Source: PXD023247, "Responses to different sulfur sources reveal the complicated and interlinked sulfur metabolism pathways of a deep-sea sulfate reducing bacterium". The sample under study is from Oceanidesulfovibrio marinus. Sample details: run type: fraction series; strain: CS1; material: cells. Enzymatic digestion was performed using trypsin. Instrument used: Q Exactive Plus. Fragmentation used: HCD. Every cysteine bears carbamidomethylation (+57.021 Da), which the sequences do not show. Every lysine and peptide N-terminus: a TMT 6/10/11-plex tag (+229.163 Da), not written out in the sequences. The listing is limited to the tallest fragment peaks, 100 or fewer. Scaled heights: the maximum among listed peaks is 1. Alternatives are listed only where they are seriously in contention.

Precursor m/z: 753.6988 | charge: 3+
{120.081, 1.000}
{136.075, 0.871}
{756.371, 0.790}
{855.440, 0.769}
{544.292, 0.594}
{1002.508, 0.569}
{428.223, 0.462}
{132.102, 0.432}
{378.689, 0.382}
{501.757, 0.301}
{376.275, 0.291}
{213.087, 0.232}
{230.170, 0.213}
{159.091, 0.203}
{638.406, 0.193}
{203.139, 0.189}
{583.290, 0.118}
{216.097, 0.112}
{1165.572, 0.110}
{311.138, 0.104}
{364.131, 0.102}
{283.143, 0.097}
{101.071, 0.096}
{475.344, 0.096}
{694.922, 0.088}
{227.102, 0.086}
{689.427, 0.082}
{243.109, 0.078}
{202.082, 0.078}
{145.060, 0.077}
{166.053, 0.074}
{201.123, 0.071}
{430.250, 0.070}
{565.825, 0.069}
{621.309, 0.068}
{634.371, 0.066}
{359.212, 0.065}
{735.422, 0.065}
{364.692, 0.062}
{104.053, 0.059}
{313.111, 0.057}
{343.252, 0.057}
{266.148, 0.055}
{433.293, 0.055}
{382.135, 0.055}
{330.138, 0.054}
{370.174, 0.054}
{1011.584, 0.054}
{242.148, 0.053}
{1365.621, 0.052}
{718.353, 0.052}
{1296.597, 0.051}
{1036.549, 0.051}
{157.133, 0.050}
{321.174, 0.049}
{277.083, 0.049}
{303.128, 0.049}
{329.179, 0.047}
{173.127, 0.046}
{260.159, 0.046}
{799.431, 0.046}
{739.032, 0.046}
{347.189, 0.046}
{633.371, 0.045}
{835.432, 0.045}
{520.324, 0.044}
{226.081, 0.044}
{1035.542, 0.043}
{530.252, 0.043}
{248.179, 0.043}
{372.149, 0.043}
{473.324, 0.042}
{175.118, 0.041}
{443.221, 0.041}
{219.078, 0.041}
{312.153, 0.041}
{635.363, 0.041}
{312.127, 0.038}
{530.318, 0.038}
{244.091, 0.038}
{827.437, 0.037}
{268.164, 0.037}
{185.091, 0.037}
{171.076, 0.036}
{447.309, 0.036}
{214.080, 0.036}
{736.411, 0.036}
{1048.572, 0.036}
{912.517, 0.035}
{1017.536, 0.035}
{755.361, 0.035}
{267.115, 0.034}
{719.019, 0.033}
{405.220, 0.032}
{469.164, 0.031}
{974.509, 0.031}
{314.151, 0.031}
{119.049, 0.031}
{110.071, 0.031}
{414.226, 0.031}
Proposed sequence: EANPDVFYMSLQNSSSGAL [99%]
PTMs: only the fixed ones | Formula: C95[13C]4H152N23[15N]O34S | Theoretical neutral mass: 2258.0728 Da | Error: +0.8 ppm | Neutral mass: 2258.075 Da | Cleavage: one end was not made by the enzyme
Matched peaks: 132.102 (y1), 203.139 (y2), 260.159 (y3), 347.189 (y4), 359.212 (b1), 430.250 (b2), 544.292 (b3), 756.371 (b5), 855.440 (b6), 1002.508 (b7), 1165.572 (b8), 242.148 (y3-H2O), 329.179 (y4-H2O), 1365.621 (b10-H2O), 974.509 (a7), 145.060 (internal-SG), 173.127 (internal-SL-CO), 185.091 (internal-PD-CO), 201.123 (internal-SL), 202.082 (internal-NS), 213.087 (internal-PD), 216.097 (internal-SGA), 219.078 (internal-MS), 243.109 (internal-QN), 283.143 (internal-FY-CO), 303.128 (internal-SSGA), 311.138 (internal-FY), 312.127 (internal-QNS-H2O), 312.153 (internal-PDV), 330.138 (internal-QNS), 443.221 (internal-SLQN), 101.071 (imm Q), 104.053 (imm M), 120.081 (imm F), 136.075 (imm Y), 230.170 (cleaved tag)